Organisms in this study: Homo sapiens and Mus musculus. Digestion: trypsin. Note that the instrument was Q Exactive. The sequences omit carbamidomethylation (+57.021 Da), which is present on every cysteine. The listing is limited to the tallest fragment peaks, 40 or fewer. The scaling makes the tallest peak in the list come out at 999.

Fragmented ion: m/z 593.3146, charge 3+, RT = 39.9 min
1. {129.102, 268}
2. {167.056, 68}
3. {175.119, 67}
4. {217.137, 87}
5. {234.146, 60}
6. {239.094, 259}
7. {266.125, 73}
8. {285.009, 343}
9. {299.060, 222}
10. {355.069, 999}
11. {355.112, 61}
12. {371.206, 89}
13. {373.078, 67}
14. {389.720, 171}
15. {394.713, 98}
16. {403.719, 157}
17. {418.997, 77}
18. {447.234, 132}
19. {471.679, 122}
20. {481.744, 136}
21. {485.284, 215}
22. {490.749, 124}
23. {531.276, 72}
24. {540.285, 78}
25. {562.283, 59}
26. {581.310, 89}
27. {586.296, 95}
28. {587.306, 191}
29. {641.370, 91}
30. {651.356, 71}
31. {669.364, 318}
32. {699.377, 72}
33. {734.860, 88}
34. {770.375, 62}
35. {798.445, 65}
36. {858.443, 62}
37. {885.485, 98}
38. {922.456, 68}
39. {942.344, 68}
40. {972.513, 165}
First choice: RSAGLPSHSSVISQHSK
Assignment confidence: 0.99
Molecular formula: C74H124N26O25; Monoisotopic mass: 1776.9231 Da; Matched intensity: 45%; Cleavages seen: 9 of 16; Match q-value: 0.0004; Source protein: Alpha-ketoglutarate dehydrogenase component 4 (KGD4, P82909); Residues: 41-57; Organism: Homo sapiens; Specificity: one end was not made by the enzyme; Residues the ladder does not order: R1-L5, P6-S7, S13-Q14, S16-K17
Annotated peaks: 234.146: y2; 371.206: y3; 586.296: y5; 699.377: y6; 798.445: y7; 885.485: y8; 972.513: y9; 485.284: b5; 669.364: b7; 403.719: b8++; 447.234: b9++; 490.749: b10++; 540.285: b11++; 129.102: y1-H2O; 651.356: b7-H2O; 394.713: b8-H2O++; 481.744: b10-H2O++; 531.276: b11-H2O++; 641.370: a7; 587.306: p-H2O+++